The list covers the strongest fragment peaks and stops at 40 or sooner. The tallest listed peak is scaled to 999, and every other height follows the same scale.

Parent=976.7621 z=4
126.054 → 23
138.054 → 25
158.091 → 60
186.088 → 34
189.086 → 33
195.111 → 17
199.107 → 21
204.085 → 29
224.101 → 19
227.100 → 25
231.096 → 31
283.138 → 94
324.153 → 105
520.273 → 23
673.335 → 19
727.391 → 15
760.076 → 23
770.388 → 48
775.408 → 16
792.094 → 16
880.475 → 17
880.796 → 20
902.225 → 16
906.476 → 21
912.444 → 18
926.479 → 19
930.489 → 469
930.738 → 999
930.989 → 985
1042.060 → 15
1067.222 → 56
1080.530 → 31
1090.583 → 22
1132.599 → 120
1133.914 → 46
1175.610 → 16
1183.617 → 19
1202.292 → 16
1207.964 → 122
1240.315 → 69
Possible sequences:
1. NAPPEPVPPPRAAPAPTHVRSPQPPPPAPAPARDELPD: 0.90
Mods: none
Molecular formula: C175H271N51O51
Calculated mass: 3903.0180 Da
Error: +0.3 ppm
Explained intensity: 85%
Measured neutral mass: 3903.019 Da
Interpreted peaks: 158.091 (a2) | 186.088 (b2) | 231.096 (y2) | 283.138 (b3) | 673.335 (y13^2) | 770.388 (y15^2) | 912.444 (y8) | 926.479 (y18^2) | 930.489 (y36^4) | 930.738 (y36^4+i) | 930.989 (y36^4+2i) | 1067.222 (y31^3) | 1080.530 (y10) | 1132.599 (y33^3) | 1175.610 (y34^3) | 1207.964 (y35^3) | 1240.315 (y36^3)

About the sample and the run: Sampled organism(s): Homo sapiens. Experimental condition: material: urine; clinical group: healthy; extract: endogenous peptide fraction (ultrafiltrate); fraction: fraction 7-9; method: LC-MS/MS, Q Exactive. Dissociation method: HCD.